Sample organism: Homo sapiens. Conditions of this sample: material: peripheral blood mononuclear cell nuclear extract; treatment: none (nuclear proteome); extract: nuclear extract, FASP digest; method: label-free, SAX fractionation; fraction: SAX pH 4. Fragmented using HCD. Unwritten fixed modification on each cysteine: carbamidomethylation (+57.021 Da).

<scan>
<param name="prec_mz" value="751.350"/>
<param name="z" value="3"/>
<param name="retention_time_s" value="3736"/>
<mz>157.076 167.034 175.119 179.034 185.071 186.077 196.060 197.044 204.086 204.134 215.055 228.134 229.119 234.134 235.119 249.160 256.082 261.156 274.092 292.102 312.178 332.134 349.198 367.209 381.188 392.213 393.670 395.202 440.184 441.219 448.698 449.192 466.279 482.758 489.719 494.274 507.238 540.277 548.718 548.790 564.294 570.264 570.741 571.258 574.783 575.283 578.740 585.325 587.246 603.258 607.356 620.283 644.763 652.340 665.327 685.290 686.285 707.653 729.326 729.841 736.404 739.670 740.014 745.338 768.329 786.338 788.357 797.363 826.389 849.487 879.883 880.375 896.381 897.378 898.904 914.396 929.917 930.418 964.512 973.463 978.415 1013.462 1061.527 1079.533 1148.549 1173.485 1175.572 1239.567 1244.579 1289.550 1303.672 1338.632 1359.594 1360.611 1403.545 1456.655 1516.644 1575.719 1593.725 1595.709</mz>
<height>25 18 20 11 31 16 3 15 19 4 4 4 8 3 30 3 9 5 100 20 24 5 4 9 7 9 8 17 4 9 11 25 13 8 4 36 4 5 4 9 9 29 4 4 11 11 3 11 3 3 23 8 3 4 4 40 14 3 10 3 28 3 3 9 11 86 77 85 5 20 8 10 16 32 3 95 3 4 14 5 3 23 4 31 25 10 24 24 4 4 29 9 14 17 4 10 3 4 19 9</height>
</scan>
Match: IGSHVIELDDCVQTDEEHR
Assignment confidence: secure, 99%
PTMs: only the fixed ones
Formula: C92H146N28O36S
Calculated mass: 2251.0175 Da
Cleavages seen: 15 of 18
Observed mass: 2251.028 Da
Order taken from the database: I1-H4
Fragment ions:
m/z 175.119: y1
m/z 228.134: internal VQ
m/z 229.119: internal LD
m/z 312.178: y2
m/z 367.209: a4
m/z 381.188: internal GSHV
m/z 393.670: y6^2
m/z 395.202: b4
m/z 441.219: y3
m/z 448.698: y7-18^2
m/z 449.192: y7-17^2
m/z 466.279: a5
m/z 482.758: b9^2
m/z 494.274: b5
m/z 507.238: y8^2
m/z 540.277: b10^2
m/z 570.264: y4
m/z 578.740: y9-17^2
m/z 587.246: y9^2
m/z 607.356: b6
m/z 620.283: b11^2
m/z 644.763: y10^2
m/z 685.290: y5
m/z 736.404: b7
m/z 745.338: precursor-18^3
m/z 768.329: y6-18
m/z 786.338: y6
m/z 849.487: b8
m/z 879.883: y14^2
m/z 896.381: y7-18
m/z 897.378: y7-17
m/z 914.396: y7
m/z 964.512: b9
m/z 1013.462: y8
m/z 1061.527: b10-18
m/z 1079.533: b10
m/z 1173.485: y9
m/z 1239.567: b11
m/z 1338.632: b12
m/z 1403.545: y11
m/z 1516.644: y12